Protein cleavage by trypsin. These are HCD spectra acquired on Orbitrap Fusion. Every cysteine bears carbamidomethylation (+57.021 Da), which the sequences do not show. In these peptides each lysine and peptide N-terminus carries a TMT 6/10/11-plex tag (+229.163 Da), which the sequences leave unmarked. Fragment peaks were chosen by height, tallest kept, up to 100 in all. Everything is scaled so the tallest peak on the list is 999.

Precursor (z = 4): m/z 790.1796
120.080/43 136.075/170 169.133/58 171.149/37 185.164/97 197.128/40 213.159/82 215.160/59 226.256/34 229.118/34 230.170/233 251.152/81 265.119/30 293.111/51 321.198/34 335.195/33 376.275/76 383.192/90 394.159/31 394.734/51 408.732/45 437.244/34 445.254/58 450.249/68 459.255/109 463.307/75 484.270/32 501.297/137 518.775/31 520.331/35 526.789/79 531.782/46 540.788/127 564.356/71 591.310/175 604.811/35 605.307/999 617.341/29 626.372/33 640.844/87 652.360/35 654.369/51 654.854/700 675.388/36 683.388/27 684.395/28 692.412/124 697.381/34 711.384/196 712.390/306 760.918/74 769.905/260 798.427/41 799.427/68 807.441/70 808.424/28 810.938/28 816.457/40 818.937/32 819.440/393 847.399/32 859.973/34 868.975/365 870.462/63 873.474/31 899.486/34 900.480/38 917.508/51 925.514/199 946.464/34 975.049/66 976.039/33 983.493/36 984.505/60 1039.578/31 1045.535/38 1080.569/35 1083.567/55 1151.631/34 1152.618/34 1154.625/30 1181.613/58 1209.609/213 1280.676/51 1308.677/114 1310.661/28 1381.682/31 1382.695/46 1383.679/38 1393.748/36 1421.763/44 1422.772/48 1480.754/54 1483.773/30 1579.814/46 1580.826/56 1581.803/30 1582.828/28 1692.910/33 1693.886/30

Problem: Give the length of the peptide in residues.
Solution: Length: 22 residues.

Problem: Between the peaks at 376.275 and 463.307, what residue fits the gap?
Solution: Observed difference: 87.032. Matching residue: serine (S). Residue mass: 87.032.

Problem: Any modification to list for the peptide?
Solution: None to report.

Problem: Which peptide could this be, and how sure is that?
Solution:
- RDPAFTYEVIVVDDGSKDQTSK | confident

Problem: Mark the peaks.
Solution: 120.080 imm F | 136.075 imm Y | 185.164 VI-CO internal | 213.159 VI internal | 229.118 EV internal | 230.170 cleaved tag | 251.152 b2++ | 265.119 TY internal | 293.111 YE internal | 335.195 b4++ | 376.275 y1 | 394.159 TYE internal | 408.732 b5++ | 450.249 b6-H2O++ | 459.255 b6++ | 463.307 y2 | 484.270 b2-NH3 | 501.297 b2 | 531.782 b7-H2O++ | 540.788 b7++ | 564.356 y3 | 605.307 b8++ | 617.341 y13+++ | 626.372 y7++ | 640.844 y19++++ | 652.360 b4-NH3 | 675.388 y4-NH3 | 692.412 y4 | 711.384 b10++ | 712.390 y9++ | 760.918 b11++ | 769.905 y10++ | 799.427 b5-NH3 | 807.441 y5 | 816.457 b5 | 819.440 y11++ | 859.973 y12-H2O++ | 868.975 y12++ | 899.486 b6-H2O | 900.480 b6-NH3 | 917.508 b6 | 925.514 y13++ | 975.049 y14++ | 1039.578 y15++ | 1080.569 b7 | 1181.613 a8 | 1209.609 b8 | 1280.676 y19++ | 1308.677 b9 | 1421.763 b10 | 1422.772 b10 isotope